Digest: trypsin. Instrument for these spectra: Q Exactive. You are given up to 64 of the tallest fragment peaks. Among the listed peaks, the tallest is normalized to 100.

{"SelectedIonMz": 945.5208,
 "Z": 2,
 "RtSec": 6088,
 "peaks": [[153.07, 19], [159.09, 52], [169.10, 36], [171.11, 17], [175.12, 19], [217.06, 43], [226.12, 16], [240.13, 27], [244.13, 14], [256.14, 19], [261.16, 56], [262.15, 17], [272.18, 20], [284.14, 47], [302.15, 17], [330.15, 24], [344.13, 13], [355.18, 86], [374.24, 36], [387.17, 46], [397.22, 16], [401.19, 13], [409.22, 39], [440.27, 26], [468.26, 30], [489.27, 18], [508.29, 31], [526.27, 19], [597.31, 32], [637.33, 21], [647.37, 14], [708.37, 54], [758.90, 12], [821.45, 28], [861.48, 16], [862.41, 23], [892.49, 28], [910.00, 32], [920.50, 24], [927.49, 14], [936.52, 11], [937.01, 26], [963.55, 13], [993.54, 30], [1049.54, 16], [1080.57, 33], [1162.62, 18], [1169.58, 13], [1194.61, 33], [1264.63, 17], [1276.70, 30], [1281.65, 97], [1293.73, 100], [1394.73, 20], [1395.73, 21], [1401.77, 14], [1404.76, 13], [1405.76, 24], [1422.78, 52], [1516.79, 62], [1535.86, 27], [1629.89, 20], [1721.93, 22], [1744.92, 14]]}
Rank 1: APWIEPLRGPNGLDLNK - 99%
Monoisotopic mass: 1889.0159 Da; Matched intensity: 55%; Bond coverage: 9 of 16; Precursor neutral mass: 1889.027 Da; Order not fixed by the main ion series: P6-R8, G9-L13, N16-K17
Peak annotations: y12 (1293.73), b3 (355.18), b14 (1516.79), y2 (261.16), imm. W (159.09), y13 (1422.78), int. PW (284.14), b2 (169.10), y3 (374.24), y16(2+) (910.00), b5 (597.31), b4 (468.26), y12-17 (1276.70), y14 (1535.86), a4 (440.27), precursor-17(2+) (937.01), y13-17 (1405.76), y15 (1721.93), b15 (1629.89), int. PW-28 (256.14), int. PWIE (526.27), y4 (489.27), int. GL (171.11), y15(2+) (861.48), int. PWI (397.22), y2-17 (244.13), y9 (927.49), b13 (1401.77), y12(2+) (647.37), y13-18 (1404.76), b8 (963.55), b14(2+) (758.90), precursor-18(2+) (936.52)